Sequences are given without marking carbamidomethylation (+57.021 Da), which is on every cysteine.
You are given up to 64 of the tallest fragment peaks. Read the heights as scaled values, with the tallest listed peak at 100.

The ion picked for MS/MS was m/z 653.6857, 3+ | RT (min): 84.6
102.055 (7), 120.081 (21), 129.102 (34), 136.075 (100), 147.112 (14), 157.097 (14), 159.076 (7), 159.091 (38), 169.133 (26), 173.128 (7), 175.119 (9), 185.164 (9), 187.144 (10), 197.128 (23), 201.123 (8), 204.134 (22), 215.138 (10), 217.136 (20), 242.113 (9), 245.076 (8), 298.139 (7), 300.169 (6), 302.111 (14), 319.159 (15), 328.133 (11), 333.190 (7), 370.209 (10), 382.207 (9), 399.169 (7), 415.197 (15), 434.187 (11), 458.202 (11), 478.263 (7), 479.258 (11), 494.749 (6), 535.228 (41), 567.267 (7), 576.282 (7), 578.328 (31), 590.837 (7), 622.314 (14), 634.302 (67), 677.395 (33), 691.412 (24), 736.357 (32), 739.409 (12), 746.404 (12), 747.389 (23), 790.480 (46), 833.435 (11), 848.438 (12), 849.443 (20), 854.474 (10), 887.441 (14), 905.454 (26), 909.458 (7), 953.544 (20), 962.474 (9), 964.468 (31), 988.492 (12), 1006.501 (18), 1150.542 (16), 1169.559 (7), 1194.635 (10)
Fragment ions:
y1	147.112
y2	204.134
y3	319.159
y4	434.187
y5	535.228
y6	634.302
y7	747.389
y8	848.438
y9	905.454
y10	1006.501
y11	1169.559
y16(2+)	833.435
b2	197.128
b6	578.328
b7	677.395
b8	790.480
b9	953.544
y1-18	129.102
y9-18	887.441
y10-18	988.492
y10-18(2+)	494.749
y11-18(2+)	576.282
a2	169.133
internal TG	159.076
internal VT-28	173.128
internal TI-28	187.144
internal VT	201.123
internal TI	215.138
internal PNGL	382.207
internal PPNGL	479.258
immonium Y	136.075
Potential peptides:
- VPPNGLVLYTGTIVTDDGK [confident]
PTMs: none | Share of listed intensity explained: 61% | Bonds covered: 15 of 18 | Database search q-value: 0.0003

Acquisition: The sample was obtained from Marchantia polymorpha. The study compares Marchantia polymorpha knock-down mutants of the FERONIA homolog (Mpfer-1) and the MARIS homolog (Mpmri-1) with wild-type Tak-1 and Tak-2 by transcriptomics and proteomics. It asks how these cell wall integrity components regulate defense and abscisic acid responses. Experimental condition: run type: fraction series; material: thallus with rhizoids; pooled conditions: Tak-1, Tak-2, Mpfer-1, Mpmri-1; extract: strong cation exchange fractionation; fraction: SCX fraction 5. The enzyme used for digestion was trypsin. MS/MS on Q Exactive Plus, fragmentation by HCD.